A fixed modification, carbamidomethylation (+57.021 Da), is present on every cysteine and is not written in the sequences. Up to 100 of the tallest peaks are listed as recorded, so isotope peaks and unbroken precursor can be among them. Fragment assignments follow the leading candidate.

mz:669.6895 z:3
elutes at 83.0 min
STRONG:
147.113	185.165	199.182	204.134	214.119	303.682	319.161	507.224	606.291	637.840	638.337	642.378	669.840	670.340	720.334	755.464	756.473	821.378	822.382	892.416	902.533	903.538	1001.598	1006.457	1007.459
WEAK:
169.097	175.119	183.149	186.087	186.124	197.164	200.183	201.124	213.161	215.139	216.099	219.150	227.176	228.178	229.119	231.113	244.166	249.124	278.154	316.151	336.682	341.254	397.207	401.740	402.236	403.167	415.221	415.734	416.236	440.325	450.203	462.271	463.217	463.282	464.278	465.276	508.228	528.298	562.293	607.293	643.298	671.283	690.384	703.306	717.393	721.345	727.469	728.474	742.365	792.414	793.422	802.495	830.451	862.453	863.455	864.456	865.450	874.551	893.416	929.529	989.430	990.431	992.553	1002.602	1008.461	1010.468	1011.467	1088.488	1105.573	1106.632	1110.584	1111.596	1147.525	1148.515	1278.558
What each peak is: 902.53 (b8) | 507.22 (y5) | 755.46 (b7) | 821.38 (y8) | 1006.46 (y10) | 606.29 (y6) | 903.54 (b8 13C) | 204.13 (y2) | 720.33 (y7) | 1007.46 (y10 13C) | 642.38 (b6) | 892.42 (y9) | 756.47 (b7 13C) | 147.11 (y1) | 214.12 (int(VN)) | 822.38 (y8 13C) | 319.16 (y3) | 1001.60 (b9) | 185.17 (int(VL-CO)) | 727.47 (a7) | 989.43 (y10-NH3) | 508.23 (y5 13C) | 186.12 (y2-H2O) | 213.16 (int(VL)) | 463.22 (int(SDLF)) | 450.20 (y4) | 201.12 (int(DL-CO)) | 216.10 (int(TN)) | 1088.49 (y11-NH3) | 607.29 (y6 13C) | 1002.60 (b9 13C) | 415.22 (int(LVSD)) | 1008.46 (y10 13C2) | 893.42 (y9 13C) | 403.17 (int(VGMD)) | 703.31 (y7-NH3) | 229.12 (int(DL)) | 990.43 (y10-NH3 13C) | 186.09 (int(NA)) | 440.33 (b4) | 341.25 (b3) | 728.47 (a7 13C) | 316.15 (int(SDL))
Rank 1: KVLVSDLFVNATNVGMDGK (99%)
Modifications: none; Formula: C88H147N23O28S; Theoretical neutral mass: 2006.0507 Da; Matched intensity: 63%; Bond coverage: 15 of 18; Species: Streptococcus mutans; Precursor neutral mass: 2006.047 Da; Order not shown by the fragments: K1-L3, S5-D6

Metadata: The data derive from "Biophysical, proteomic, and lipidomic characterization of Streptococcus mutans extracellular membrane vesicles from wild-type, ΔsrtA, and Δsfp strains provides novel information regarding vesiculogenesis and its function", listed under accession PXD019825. The origin of the sample is Streptococcus mutans serotype C. The sample: material: cytoplasmic membrane; medium: Terleckyj defined medium; genotype: wild type. Protease: trypsin. For these measurements the instrument was Q Exactive HF.